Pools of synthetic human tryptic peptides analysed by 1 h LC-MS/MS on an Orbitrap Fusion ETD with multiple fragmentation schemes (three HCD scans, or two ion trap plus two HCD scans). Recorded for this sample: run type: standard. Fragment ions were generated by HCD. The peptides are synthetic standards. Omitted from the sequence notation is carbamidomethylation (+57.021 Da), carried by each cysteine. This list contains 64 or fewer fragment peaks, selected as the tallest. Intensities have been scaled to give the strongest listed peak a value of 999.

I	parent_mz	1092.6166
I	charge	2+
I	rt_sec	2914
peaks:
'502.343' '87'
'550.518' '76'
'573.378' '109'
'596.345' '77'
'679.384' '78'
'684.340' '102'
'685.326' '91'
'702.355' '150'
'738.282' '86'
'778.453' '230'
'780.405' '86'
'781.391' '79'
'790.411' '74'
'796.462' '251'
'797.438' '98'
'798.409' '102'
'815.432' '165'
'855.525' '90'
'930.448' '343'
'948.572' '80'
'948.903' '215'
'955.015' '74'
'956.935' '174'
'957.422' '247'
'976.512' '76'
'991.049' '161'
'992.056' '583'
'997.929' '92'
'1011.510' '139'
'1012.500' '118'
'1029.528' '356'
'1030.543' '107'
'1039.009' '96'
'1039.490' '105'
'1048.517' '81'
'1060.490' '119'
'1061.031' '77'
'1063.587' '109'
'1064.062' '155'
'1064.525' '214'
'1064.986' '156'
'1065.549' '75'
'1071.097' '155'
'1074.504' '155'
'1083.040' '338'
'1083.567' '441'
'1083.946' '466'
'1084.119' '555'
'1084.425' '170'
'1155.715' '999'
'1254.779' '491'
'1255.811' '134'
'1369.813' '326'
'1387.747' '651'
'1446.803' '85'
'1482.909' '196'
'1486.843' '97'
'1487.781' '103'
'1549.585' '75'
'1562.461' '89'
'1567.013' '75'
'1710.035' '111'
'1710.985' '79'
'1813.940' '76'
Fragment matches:
y4	502.343
y5	573.378
b7-H2O	684.340
b7-NH3	685.326
b7	702.355
b8-H2O	797.438
b8-NH3	798.409
b8	815.432
y16^2	855.525
b9	930.448
y18^2	948.572
b10-H2O	1011.510
b10-NH3	1012.500
b10	1029.528
precursor-NH3^2	1084.119
y11	1155.715
y12	1254.779
y13	1369.813
y14	1482.909
y16	1710.035
Peptide: SNSSVNLLDVPSVSIVALNKK
Estimated confidence: 90%
Modified residues: none
Formula: C95H166N26O32
Calculated mass: 2183.2161 Da
Mass error: +1.1 ppm
Backbone bonds with an ion: 8 of 20
Measured neutral mass: 2183.219 Da
Stretches of unproven order: S1-S3, S4-V5, N6-L7, P11-V16, L18-K21